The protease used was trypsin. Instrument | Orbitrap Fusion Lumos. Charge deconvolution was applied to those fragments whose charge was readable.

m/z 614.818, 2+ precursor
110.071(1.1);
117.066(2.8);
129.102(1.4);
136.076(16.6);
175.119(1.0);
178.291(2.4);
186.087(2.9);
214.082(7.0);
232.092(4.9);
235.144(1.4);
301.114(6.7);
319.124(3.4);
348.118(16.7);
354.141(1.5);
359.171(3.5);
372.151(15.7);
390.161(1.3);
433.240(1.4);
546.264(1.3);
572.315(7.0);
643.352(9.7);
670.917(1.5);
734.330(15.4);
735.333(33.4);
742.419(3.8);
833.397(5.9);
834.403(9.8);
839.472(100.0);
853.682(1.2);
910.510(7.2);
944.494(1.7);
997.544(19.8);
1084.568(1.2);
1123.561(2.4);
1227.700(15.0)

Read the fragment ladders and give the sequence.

The 2+ precursor ion, m/z 614.818, has neutral mass 1227.621 Da.

Starting from water plus a proton (19.018), the y series reads from the C-terminus:
y1 175.119: +156.101 = R
y? 572.315: +397.196 = an unassigned stretch
y? 643.352: +71.037 = A
y? 742.419: +99.067 = V
y? 839.472: +97.053 = P
y? 910.510: +71.038 = A
y? 997.544: +87.034 = S
y? 1084.568: +87.024 = S
The whole peptide (MH+) lies 144.06 above the last y ion, matching a gap, perhaps G + S

b series | from N-terminus | start H+ (1.007):
b2 232.092: +231.085 = a gap, perhaps C + K, or C + Q
b3 319.124: +87.032 = S
b4 390.161: +71.037 = A

So far the sequence reads <144.06>SSAPVA<397.196>R, with masses in place of the unread parts.

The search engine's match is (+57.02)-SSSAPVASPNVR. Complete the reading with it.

The gap of 144.06 is (+57.02)-S, calculated 144.053.
The gap of 397.196 is SPNV, calculated 397.196.
Total: 1227.621 Da calculated, 1227.621 Da from the precursor.

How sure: good, 85%
Marked peaks:
  117.066 a1
  175.119 y1
  214.082 b2-H2O
  232.092 b2
  301.114 b3-H2O
  319.124 b3
  372.151 b4-H2O
  390.161 b4
  572.315 y5
  643.352 y6
  742.419 y7
  839.472 y8
  910.510 y9
  997.544 y10
  1084.568 y11